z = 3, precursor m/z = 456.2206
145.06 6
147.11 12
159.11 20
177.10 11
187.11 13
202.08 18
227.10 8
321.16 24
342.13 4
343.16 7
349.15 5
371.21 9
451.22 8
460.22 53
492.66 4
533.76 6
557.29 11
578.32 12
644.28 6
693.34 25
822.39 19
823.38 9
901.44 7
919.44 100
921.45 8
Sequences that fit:
- VSGGFPEDSSKEK, 99%
Mods: none; Formula: C58H91N15O23; Monoisotopic mass: 1365.6412 Da; Precursor mass error: -0.9 ppm; Matched intensity: 77%; Backbone bonds with an ion: 7 of 12; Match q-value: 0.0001; From protein: Syntaxin-7 (Stx7, O70439); Order not fixed by the main ion series: V1-S2, S9-E12
Peak labels: y(1) at 147.11, y(5) at 578.32, y(6) at 693.34, y(7) at 822.39, y(8) at 919.44, y(8)^2+ at 460.22, y(9)^2+ at 533.76, b(2) at 187.11, y(8)-H2O at 901.44, y(8)-H2O^2+ at 451.22, a(2) at 159.11, int(SG) at 145.06, int(SGG) at 202.08, int(PE) at 227.10, int(PED) at 342.13

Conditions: Source organism: Mus musculus. Enzymatic digestion was performed using trypsin. The peptide ions were fragmented by HCD; the mass spectrometer was Orbitrap Exploris 480.